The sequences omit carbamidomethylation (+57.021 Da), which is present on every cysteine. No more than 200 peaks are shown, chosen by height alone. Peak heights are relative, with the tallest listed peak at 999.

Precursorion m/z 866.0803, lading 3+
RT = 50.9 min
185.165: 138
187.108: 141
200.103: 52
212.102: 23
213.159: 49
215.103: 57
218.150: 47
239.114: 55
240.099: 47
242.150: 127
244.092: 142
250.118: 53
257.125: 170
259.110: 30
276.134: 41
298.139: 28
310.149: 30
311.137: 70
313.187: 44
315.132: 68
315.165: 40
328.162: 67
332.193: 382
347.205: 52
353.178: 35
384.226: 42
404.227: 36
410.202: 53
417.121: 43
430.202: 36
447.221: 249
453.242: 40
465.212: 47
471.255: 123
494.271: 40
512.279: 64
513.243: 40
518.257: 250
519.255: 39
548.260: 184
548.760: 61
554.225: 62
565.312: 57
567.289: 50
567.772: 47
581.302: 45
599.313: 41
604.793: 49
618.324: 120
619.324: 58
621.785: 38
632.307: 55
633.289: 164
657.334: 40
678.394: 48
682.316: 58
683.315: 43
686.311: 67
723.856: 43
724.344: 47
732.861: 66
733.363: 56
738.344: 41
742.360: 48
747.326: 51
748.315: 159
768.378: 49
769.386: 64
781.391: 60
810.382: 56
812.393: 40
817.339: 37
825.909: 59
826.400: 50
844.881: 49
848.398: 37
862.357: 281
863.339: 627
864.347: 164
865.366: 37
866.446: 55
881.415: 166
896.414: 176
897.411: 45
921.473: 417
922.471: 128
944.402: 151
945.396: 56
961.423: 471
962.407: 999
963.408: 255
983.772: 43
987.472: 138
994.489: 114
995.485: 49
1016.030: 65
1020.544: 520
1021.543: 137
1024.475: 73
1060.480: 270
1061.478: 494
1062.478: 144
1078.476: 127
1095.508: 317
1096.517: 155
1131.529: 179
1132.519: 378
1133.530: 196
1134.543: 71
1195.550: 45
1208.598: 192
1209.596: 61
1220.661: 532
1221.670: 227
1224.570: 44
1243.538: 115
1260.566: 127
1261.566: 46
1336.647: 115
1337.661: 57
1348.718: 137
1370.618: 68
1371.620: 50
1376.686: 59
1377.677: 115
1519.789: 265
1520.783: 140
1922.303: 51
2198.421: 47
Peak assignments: y2 218.150, y3 332.193, y4 447.221, y5 518.257, y6 633.289, y7 748.315, y8 863.339, y9 962.407, y10 1061.478, y11 1132.519, y12 1260.566, b2 215.103, b4 471.255, b5 618.324, b6 781.391, b7 896.414, b8 1024.475, b9 1095.508, b9++ 548.260, b10 1208.598, b11 1336.647, b12++ 732.861, b13++ 768.378, y3-NH3 315.165, y9-H2O 944.402, y12-NH3 1243.538, y12-H2O++ 621.785, y13-H2O 1370.618, y13-NH3++ 686.311, y14-H2O++ 742.360, b4-H2O 453.242, b9-NH3 1078.476, b12-H2O++ 723.856, b12-NH3++ 724.344, a2 187.108, int(QA) 200.103, int(LQ) 242.150, int(DQ) 244.092, int(QQ) 257.125, int(QF) 276.134, int(QAL) 313.187, int(DQA) 315.132, int(QQA) 328.162, int(KQF) 404.227, int(QFYD) 554.225, int(KQFY) 567.289, y5 13C 519.255, b9++ 13C 548.760, b5 13C 619.324, b12++ 13C 733.363, y8 13C 864.347, b7 13C 897.411, y9 13C 963.408, y10 13C 1062.478, b9 13C 1096.517, y11 13C 1133.530, y11 13C2 1134.543, b10 13C 1209.596, y12 13C 1261.566, b11 13C 1337.661, y13-H2O 13C 1371.620
Putative peptide: DVKQFYDQALQQAVVDDDAN(+0.98)NAK (almost certain, 98%)
Modified residues: deamidation on N20; Formula: C111H170N30O42; Mass error: +3.9 ppm; Bond coverage: 19 of 22; From protein: CD81 antigen (CD81, P60033); Taxon: Homo sapiens; Stretches of unproven order: D1-V2, K3-Q4, A22-K23

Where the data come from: The sample comes from Homo sapiens. Extracellular vesicles isolated from macrophage culture supernatants, digested and analysed by LC-MS/MS on a Q Exactive. Digestion protease: trypsin. How were the ions fragmented? By HCD.